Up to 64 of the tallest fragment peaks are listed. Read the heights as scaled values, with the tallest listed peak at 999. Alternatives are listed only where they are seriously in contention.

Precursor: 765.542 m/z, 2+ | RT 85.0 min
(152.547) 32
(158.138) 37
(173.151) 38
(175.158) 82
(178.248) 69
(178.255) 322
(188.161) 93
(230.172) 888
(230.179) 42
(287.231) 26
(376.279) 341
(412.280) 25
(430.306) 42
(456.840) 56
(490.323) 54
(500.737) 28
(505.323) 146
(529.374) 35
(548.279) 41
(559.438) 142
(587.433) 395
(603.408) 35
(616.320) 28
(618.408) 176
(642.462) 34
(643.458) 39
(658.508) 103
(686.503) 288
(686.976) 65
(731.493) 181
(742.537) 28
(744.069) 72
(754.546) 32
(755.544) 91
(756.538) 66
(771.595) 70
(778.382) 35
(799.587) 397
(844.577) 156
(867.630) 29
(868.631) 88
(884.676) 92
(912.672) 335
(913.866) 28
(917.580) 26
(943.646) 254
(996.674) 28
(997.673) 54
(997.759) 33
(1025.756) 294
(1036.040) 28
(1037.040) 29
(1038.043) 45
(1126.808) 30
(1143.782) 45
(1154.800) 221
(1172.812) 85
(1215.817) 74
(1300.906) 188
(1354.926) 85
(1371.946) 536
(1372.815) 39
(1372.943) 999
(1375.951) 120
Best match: [+229.1629]-K[+229.1629]VILLEK[+229.1629] 60%; else [+229.1629]-K[+229.1629]VLLIEK[+229.1629] 40%
I/L variants: identical fragment masses.
Annotated peaks (top candidate):
- 230.172: tag ion
- 799.587: b3
- 587.433: b1
- 376.279: y1
- 912.672: b4
- 1025.756: b5
- 686.503: b2
- 943.646: y6
- 1154.800: b6
- 731.493: y4
- 618.408: y3
- 844.577: y5
- 505.323: y2
- 559.438: a1
- 658.508: a2
- 884.676: a4
- 771.595: a3
- 756.538: parent-H2O++
- 456.840: b4++
- 997.759: a5
- 1126.808: a6

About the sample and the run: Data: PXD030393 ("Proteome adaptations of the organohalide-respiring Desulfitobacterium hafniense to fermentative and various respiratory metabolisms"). The sample was prepared from Desulfitobacterium hafniense DCB-2. Recorded for this sample: strain: DCB-2; material: cells; extract: OFF-Gel peptide fraction; fraction: 11. Protease for the digest: trypsin. Precursors were fragmented using HCD; instrument: Orbitrap Fusion Lumos.